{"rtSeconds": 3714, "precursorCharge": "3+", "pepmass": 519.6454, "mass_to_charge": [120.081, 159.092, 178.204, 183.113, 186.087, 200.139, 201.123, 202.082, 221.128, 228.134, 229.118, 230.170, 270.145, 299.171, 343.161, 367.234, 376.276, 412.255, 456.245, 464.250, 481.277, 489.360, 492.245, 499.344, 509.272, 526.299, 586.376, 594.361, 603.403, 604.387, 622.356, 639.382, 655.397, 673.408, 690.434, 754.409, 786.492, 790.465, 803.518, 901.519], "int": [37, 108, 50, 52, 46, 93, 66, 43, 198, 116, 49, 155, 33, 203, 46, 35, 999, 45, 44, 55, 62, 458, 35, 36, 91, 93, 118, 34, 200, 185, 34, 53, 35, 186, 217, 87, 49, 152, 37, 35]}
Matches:
- LGQLNIDISNIK[TMT6plex], probability 0.99
PTMs: a TMT 6/10/11-plex tag on K12
Elemental formula: C66[13C]4H122N17[15N]O21
Theoretical neutral mass: 1555.9136 Da
Bonds covered: 9 of 11
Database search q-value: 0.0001
Protein: Glycerol kinase (Gk, Q64516)
Organism: Mus musculus
Annotated peaks:
183.113: IS-H2O internal
186.087: GQ internal
200.139: LN-CO internal
201.123: IS internal
202.082: SN internal
228.134: LN internal
229.118: ID internal
230.170: tag ion
299.171: b3
343.161: NID internal
376.276: y1
412.255: b4
456.245: LNID internal
489.360: y2
509.272: b5-NH3
526.299: b5
586.376: y3-NH3
603.403: y3
622.356: b6-NH3
639.382: b6
673.408: y4-NH3
690.434: y4
754.409: b7
786.492: y5-NH3
803.518: y5
901.519: y6-NH3

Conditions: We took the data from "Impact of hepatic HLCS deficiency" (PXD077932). Species sampled: Mus musculus. Sample conditions: run type: fraction series; material: liver; genotype: Hlcs floxed; time: 24 h fasted; tmt mix: eGFP-injected control and iCre-injected Hlcs liver knockout; fraction: 5. Proteins were digested with trypsin. The peptide ions were fragmented by HCD; the mass spectrometer was Orbitrap Fusion Lumos.